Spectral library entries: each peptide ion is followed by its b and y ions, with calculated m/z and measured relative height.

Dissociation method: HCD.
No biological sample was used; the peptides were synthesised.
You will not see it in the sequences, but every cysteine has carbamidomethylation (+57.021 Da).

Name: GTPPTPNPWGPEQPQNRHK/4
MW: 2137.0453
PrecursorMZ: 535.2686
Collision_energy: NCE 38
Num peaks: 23
147.113 28 y1
159.076 24 b2
228.130 4 y5+++
284.172 7 y2
378.532 7 y9+++
390.217 19 y6++
440.273 4 y3
454.246 10 y7++
491.916 9 y12+++
554.316 9 y4
567.294 41 y9++
595.805 96 y10++
665.325 9 b7
682.374 10 y5
688.845 20 y11++
737.371 16 y12++
779.427 100 y6
842.919 6 y14++
907.486 13 y7
1005.479 5 b10
1036.528 5 y8
1133.581 5 y9
1190.603 8 y10

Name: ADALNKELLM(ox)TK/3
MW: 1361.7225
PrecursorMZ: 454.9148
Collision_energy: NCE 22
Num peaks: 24
147.113 1 y1
187.071 24 b2
248.160 2 y2
254.644 1 y4++
258.108 7 b3
307.169 1 b6++
311.186 2 y5++
371.193 1 b4
371.690 3 b7++
395.196 6 y3
428.232 1 b8++
439.754 2 y7++
496.776 24 y8++
508.280 15 y4
553.318 25 y9++
588.836 100 y10++
613.330 1 b6
621.364 8 y5
646.350 51 y11++
742.373 6 b7
750.407 5 y6
855.457 1 b8
878.502 1 y7
992.544 1 y8

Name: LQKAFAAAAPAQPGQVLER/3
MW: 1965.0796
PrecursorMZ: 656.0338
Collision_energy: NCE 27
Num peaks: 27
175.119 6 y1
242.150 4 b2
304.162 2 y2
365.716 3 b7++
399.727 31 y7++
401.235 10 b8++
417.246 5 y3
436.753 5 b9++
441.282 3 b4
463.756 3 y8++
485.279 3 b10++
516.314 4 y4
520.798 3 b11++
547.801 40 y10++
583.320 7 y11++
584.827 3 b12++
659.388 2 b6
701.394 9 y6
730.425 7 b7
798.447 100 y7
801.462 16 b8
872.499 40 b9
926.505 11 y8
997.543 6 y9
1040.589 4 b11
1094.595 19 y10
1168.647 7 b12

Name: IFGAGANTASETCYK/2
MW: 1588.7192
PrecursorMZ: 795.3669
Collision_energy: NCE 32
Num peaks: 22
147.113 14 y1
261.160 60 b2
310.176 22 y2
318.181 99 b3
389.218 7 b4
446.240 3 b5
470.207 39 y3
517.277 4 b6
571.254 55 y4
631.320 4 b7
665.291 4 y13++
700.297 27 y5
738.825 11 y14++
787.329 90 y6
858.366 73 y7
959.414 63 y8
1073.457 82 y9
1144.494 27 y10
1201.515 89 y11
1272.552 21 y12
1329.574 100 y13
1476.642 9 y14

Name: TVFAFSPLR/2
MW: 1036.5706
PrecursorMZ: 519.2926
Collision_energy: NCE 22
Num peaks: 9
201.123 67 b2
348.192 16 b3
385.256 6 y3
419.229 58 b4
419.235 58 y7++
472.288 16 y4
619.356 38 y5
690.393 22 y6
837.462 100 y7

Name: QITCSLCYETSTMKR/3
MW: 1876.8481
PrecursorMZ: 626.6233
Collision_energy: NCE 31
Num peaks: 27
175.119 43 y1
242.150 20 b2
268.155 4 y4++
303.214 7 y2
311.671 6 y5++
343.198 4 b3
362.195 23 y6++
426.716 9 y7++
434.254 13 y3
508.247 20 y8++
535.302 23 y4
588.263 57 y9++
590.260 7 b5
622.334 57 y5
644.805 26 y10++
688.321 70 y11++
703.344 5 b6
723.382 100 y6
768.336 42 y12++
818.860 68 y13++
852.424 78 y7
875.402 4 y14++
1015.488 66 y8
1155.481 4 b9
1175.518 46 y9
1288.602 10 y10
1375.634 14 y11

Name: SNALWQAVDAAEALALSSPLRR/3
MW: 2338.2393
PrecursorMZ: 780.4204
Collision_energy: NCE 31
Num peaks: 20
175.119 5 y1
202.082 43 b2
271.182 1 y4++
273.119 96 b3
358.214 10 y6++
386.203 21 b4
542.335 2 y10++
572.283 10 b5
606.857 1 y11++
642.375 3 y12++
677.894 21 y13++
700.341 2 b6
735.407 16 y14++
771.378 2 b7
784.941 32 y15++
820.460 66 y16++
884.489 77 y17++
977.529 100 y18++
1034.071 22 y19++
1069.589 9 y20++